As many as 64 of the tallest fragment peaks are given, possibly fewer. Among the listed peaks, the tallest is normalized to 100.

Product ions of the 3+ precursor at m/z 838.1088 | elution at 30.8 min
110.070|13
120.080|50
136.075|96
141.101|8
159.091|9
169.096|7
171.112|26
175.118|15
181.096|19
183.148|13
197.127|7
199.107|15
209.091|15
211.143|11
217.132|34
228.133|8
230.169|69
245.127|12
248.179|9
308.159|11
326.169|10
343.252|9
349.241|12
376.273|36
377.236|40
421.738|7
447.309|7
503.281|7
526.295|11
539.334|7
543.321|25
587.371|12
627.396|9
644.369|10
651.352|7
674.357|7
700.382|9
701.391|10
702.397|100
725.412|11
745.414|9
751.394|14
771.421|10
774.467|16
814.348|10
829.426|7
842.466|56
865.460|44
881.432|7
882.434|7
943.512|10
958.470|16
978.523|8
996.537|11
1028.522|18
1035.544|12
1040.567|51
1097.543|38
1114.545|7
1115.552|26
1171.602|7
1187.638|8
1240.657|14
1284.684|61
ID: (tmt)-FPLDYYSIPFPTPTTPLTGR
Conf.: near certain
Mods: a TMT 6/10/11-plex tag on the N-terminus
Calculated mass: 2511.3253 Da
Matched intensity: 72%
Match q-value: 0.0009
Residues whose order the peaks leave open: P2-L3, P16-G19
Peak labels: 120.080 [imm(F)], 136.075 [imm(Y)], 171.112 [int PT-CO], 175.118 [y1], 181.096 [int PT-H2O], 183.148 [int PL-CO], 199.107 [int PT], 211.143 [int PL], 217.132 [int PF-CO], 230.169 [tag ion], 245.127 [int PF], 326.169 [int PLD], 349.241 [a1], 377.236 [b1], 421.738 [y8++], 526.295 [y5-NH3], 543.321 [y5], 587.371 [b3], 644.369 [y6], 702.397 [b4], 745.414 [y7], 842.466 [y8], 865.460 [b5], 943.512 [y9], 1028.522 [b6], 1040.567 [y10], 1097.543 [b7-H2O], 1115.552 [b7], 1187.638 [y11], 1284.684 [y12]

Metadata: The protein sample was treated with trypsin for digestion. Fragmentation used: HCD.